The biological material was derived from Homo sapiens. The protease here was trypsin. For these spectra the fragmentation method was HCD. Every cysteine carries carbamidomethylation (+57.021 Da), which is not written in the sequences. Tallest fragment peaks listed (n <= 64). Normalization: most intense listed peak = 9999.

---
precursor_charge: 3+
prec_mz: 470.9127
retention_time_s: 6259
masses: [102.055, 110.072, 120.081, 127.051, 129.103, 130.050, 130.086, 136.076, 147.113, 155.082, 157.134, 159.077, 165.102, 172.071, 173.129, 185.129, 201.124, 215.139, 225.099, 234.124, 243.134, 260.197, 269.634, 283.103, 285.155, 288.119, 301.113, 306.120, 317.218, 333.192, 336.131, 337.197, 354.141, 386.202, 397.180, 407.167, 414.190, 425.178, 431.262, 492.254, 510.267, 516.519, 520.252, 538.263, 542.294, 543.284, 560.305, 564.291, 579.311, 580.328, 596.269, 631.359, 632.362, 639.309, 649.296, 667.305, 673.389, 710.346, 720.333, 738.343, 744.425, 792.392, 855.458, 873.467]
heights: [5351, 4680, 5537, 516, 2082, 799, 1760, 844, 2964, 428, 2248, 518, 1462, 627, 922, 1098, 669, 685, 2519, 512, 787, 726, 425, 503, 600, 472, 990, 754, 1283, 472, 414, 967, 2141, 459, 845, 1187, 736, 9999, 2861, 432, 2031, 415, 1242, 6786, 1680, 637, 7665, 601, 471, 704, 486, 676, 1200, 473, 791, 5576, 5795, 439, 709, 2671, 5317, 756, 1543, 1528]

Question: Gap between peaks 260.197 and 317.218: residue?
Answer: Gap: 57.021 | Match: glycine (G) | Residue mass: 57.021

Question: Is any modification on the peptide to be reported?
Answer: No, none.

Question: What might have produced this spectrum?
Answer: HSEALEALENGIK
Est. probability: 99%

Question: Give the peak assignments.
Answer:
  102.055 imm. E
  110.072 imm. H
  129.103 y1-H2O
  130.086 y1-NH3
  147.113 y1
  157.134 int AL-CO
  172.071 int NG
  185.129 int AL
  215.139 int LE-CO
  225.099 b2
  243.134 int LE
  260.197 y2
  269.634 b5 2+
  283.103 int ENG-H2O
  285.155 int NGI
  288.119 int SEA
  301.113 int ENG
  317.218 y3
  336.131 b3-H2O
  337.197 y6 2+
  354.141 b3
  397.180 a4
  407.167 b4-H2O
  425.178 b4
  431.262 y4
  510.267 a5
  520.252 b5-H2O
  538.263 b5
  542.294 y5-H2O
  543.284 y5-NH3
  560.305 y5
  639.309 a6
  649.296 b6-H2O
  667.305 b6
  673.389 y6
  710.346 a7
  720.333 b7-H2O
  738.343 b7
  744.425 y7
  855.458 y8-H2O
  873.467 y8

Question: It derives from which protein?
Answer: FERM, ARHGEF and pleckstrin domain-containing protein 1 (FARP1, Q9Y4F1), residues 644 to 656.

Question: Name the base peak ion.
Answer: You are looking at b4 at m/z 425.178, which corresponds to the first 4 residues (HSEA), charge 1+.

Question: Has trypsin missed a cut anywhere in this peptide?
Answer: Zero.

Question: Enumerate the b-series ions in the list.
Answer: b2, b3, b4, b5, b6 and b7.